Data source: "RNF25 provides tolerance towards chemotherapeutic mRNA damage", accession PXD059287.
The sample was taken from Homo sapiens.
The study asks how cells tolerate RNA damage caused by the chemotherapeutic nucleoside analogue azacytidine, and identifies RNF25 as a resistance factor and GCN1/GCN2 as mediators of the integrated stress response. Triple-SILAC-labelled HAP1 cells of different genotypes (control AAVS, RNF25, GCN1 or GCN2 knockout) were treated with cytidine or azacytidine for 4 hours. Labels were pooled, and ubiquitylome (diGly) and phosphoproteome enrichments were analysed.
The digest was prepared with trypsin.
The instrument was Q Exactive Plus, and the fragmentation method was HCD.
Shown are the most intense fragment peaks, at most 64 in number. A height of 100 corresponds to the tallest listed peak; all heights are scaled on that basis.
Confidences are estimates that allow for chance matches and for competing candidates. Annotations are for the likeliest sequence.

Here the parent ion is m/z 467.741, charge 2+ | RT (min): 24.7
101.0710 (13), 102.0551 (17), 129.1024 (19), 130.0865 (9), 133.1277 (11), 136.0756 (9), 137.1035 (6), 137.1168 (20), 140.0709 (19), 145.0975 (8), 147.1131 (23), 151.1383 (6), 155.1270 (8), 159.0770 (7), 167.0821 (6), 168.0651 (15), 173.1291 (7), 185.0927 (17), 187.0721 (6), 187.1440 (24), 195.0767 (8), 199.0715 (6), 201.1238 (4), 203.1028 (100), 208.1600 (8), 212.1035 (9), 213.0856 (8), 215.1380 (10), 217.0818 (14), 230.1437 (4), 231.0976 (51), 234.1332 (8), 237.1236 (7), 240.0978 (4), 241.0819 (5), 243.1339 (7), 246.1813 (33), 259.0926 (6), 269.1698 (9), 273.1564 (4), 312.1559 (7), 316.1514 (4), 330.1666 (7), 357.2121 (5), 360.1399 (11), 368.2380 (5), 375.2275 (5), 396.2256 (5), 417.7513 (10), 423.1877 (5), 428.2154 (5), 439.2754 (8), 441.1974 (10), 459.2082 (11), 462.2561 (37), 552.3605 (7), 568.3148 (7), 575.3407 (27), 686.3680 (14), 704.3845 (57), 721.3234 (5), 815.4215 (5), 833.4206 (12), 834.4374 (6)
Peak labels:
147.11  y1
246.18  y2
375.23  y3
462.26  y4
575.34  y5
704.38  y6
833.42  y7
231.10  b2
360.14  b3
129.10  y1-H2O
130.09  y1-NH3
357.21  y3-H2O
686.37  y6-H2O
815.42  y7-H2O
213.09  b2-H2O
203.10  a2
173.13  int IS-CO
199.07  int SE-H2O
201.12  int IS
215.14  int EI-CO
217.08  int SE
241.08  int EE-H2O
243.13  int EI
259.09  int EE
312.16  int EIS-H2O
316.15  int SEV
330.17  int EIS
459.21  int EEIS
102.06  imm(E)
Best match: TEEISEVK
ID confidence: 99%
Calculated mass: 933.4655 Da
Explained intensity: 63%
Bonds covered: 7 of 7
Protein: Amyloid-beta precursor protein (APP, P05067)
Position in protein: 663-670
Organism: Homo sapiens
Neutral mass: 933.467 Da
Order not shown by the fragments: none